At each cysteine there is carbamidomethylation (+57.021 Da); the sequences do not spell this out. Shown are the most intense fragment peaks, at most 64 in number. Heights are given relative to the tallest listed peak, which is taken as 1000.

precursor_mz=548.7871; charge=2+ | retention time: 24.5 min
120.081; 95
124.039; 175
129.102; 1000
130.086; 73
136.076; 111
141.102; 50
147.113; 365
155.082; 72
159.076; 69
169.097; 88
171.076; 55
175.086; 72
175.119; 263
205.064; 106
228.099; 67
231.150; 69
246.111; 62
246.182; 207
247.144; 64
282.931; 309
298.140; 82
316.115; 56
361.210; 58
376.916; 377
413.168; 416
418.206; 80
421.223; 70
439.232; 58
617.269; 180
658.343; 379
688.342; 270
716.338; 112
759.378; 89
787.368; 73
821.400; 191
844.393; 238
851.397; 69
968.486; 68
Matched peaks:
imm(F): 120.08
y1-H2O: 129.10
y1-NH3: 130.09
imm(Y): 136.08
y1: 147.11
y2: 246.18
int(PAE): 298.14
int(AED): 316.12
y3: 361.21
int(PAED): 413.17
b3-H2O: 421.22
b3: 439.23
y6: 658.34
y7: 821.40
b7: 851.40
y8: 968.49
Plausible peptides: {"KFYPAEDVK": "99%"}
Calculated monoisotopic mass: 1095.5601 Da | Precursor mass error: -0.4 ppm | Cleavages seen: 6 of 8 | Observed mass: 1095.560 Da | Peptide ends: one end was not made by the enzyme

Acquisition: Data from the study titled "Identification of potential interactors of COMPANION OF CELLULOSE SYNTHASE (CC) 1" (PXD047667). organism=Arabidopsis thaliana. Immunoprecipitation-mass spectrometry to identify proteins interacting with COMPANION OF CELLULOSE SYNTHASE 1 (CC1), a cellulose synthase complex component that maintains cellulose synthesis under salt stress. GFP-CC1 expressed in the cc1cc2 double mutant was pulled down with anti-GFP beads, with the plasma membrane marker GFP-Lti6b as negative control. Experimental condition: material: seedlings; time: 10 days growth; medium: liquid half-strength Murashige and Skoog with 1% sucrose; extract: microsomal fraction, anti-GFP immunoprecipitation. The proteins had been digested by trypsin. Peptides were fragmented with HCD and the spectra were recorded on Q Exactive HF.